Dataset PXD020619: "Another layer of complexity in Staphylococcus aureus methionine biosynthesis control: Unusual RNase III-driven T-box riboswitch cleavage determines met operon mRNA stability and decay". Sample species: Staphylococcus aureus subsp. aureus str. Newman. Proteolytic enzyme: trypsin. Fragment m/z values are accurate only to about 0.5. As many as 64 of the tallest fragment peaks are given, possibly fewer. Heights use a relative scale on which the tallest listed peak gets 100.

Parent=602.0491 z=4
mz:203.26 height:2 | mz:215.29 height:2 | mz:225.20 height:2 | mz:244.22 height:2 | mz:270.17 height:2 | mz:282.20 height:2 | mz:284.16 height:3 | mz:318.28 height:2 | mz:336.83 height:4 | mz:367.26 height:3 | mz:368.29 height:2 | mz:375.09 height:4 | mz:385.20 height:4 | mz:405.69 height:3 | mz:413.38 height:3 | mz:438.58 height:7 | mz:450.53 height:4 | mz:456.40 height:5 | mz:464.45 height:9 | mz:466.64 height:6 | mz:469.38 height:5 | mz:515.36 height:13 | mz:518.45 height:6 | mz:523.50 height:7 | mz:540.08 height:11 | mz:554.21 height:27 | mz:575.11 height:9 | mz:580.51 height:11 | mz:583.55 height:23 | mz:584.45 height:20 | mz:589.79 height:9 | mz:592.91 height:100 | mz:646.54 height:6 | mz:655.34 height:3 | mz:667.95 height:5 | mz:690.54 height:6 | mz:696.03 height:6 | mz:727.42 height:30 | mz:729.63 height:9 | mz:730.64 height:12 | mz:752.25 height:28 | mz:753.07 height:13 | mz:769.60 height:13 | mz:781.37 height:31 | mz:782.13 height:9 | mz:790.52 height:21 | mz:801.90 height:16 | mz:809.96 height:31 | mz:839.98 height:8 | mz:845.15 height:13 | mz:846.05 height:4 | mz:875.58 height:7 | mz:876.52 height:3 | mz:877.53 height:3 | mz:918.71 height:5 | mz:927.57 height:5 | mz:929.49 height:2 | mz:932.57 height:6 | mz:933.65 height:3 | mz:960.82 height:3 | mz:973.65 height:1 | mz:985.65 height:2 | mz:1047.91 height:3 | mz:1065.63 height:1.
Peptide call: TNK(+8)DESVEK(+8)NTESTVEETNVK(+8)
Posterior probability: 99%
Mods: a heavy SILAC label on K3, a heavy SILAC label on K9 and a heavy SILAC label on K21
Calculated mass: 2404.1668 Da
Explained intensity: 20%
Cleavages seen: 6 of 20
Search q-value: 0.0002
Source protein: Protein GrpE (grpE, A6QHC4)
Species: Staphylococcus aureus
Peak annotations:
456.40	b8++
464.45	y8++
469.38	y4+
575.11	y15+++
727.42	y6+
781.37	b14-H2O++
790.52	b14++
839.98	b15++
927.57	y8+